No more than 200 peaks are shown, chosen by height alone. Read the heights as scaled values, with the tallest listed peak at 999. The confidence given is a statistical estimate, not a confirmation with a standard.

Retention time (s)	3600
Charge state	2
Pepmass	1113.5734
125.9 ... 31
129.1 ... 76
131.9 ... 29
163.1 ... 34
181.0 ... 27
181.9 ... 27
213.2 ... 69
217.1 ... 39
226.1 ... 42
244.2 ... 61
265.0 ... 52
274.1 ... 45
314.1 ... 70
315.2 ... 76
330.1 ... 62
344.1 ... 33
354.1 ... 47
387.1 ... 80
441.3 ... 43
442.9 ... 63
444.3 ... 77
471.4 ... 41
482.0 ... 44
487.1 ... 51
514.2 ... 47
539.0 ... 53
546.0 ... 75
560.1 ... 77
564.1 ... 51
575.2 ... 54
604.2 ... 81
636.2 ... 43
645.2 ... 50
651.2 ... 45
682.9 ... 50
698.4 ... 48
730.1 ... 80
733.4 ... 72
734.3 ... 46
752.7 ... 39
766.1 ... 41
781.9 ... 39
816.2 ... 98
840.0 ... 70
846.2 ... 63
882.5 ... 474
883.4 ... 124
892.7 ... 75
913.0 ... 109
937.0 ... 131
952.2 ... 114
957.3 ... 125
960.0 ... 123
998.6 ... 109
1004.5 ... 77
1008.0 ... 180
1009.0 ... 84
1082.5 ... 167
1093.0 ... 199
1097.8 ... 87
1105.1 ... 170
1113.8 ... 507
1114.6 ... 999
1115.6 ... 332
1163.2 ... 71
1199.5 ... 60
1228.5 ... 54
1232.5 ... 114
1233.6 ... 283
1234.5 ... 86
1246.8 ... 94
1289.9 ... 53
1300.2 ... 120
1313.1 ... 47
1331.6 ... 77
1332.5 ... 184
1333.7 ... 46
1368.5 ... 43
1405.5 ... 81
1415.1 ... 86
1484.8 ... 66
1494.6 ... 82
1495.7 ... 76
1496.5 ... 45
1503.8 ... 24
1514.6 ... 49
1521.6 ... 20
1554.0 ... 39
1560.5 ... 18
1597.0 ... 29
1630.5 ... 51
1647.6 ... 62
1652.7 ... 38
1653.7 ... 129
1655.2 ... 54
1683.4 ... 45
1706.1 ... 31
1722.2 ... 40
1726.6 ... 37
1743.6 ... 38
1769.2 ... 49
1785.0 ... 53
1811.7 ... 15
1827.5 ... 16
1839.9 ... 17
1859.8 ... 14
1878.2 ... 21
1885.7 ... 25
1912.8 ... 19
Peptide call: LVTEMGTYVTQSALSSSRPAK - 99%
PTMs: none; Theoretical neutral mass: 2225.1362 Da; Mass error: -1.8 ppm; Cleavages seen: 9 of 20; Protein match: Coatomer subunit beta (copb1.L, Q6GNR5); Protein positions: 514-534; Organism: Xenopus laevis; Order not fixed by the main ion series: L1-V2, G6-Y8, T10-S15, P19-K21
Fragment assignments: 315.2 -> y3 | 471.4 -> y4 | 645.2 -> y6 | 1232.5 -> y12 | 1331.6 -> y13 | 1652.7 -> y16 | 892.7 -> y17(2+) | 1912.8 -> y18 | 957.3 -> y18(2+) | 1008.0 -> y19(2+) | 213.2 -> b2 | 314.1 -> b3 | 129.1 -> y1-18 | 1494.6 -> b14 or y14

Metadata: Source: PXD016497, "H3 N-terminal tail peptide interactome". Organism: Xenopus laevis. The sample: material: egg extract; extract: biotinylated H3.3 N-terminal tail peptide pull-down, streptavidin beads. Protease: trypsin. Acquisition details: instrument Orbitrap Fusion, fragmentation HCD. Low-resolution MS/MS; allow 0.5 m/z on fragment masses.